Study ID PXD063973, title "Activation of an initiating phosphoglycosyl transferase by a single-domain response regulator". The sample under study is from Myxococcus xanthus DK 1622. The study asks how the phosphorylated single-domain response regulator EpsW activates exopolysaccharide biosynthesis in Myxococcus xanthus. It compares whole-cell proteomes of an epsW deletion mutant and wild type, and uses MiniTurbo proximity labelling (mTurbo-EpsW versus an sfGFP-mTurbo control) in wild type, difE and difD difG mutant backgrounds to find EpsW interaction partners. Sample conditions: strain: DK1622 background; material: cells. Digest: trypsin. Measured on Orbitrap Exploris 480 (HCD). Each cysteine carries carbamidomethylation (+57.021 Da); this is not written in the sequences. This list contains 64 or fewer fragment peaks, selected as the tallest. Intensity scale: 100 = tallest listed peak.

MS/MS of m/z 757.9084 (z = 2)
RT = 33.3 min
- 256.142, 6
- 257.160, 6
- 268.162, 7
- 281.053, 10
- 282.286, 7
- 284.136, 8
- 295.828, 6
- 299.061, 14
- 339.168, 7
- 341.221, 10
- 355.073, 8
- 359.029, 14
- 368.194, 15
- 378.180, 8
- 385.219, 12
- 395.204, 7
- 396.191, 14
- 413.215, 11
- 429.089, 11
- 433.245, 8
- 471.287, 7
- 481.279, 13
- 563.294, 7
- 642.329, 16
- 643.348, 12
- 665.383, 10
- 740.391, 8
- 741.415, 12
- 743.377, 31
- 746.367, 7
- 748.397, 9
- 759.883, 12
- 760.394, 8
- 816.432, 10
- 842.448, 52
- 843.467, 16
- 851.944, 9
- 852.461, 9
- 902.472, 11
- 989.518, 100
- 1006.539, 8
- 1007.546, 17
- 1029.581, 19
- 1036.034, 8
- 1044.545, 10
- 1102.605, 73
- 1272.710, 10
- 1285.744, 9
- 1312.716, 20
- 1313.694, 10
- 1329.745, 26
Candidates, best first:
  GQGGLLFVTRPWPS: confident, 99%
Mods: none
Theoretical neutral mass: 1513.8041 Da
Precursor mass error: -1.3 ppm
Share of listed intensity explained: 53%
Bonds covered: 9 of 13
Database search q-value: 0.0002
Protein: Acetyl-coenzyme A synthetase (acsA, Q1D984)
Organism: Myxococcus xanthus
Stretches of unproven order: G1-Q2, G4-L5, P11-W12, P13-S14
Labelled peaks:
  642.329 y5
  743.377 y6
  842.448 y7
  989.518 y8
  1102.605 y9
  1272.710 y11
  1329.745 y12
  413.215 b5
  1029.581 b10
  1312.716 b12
  395.204 b5-H2O
  396.191 b5-NH3
  385.219 a5
  341.221 int GGLL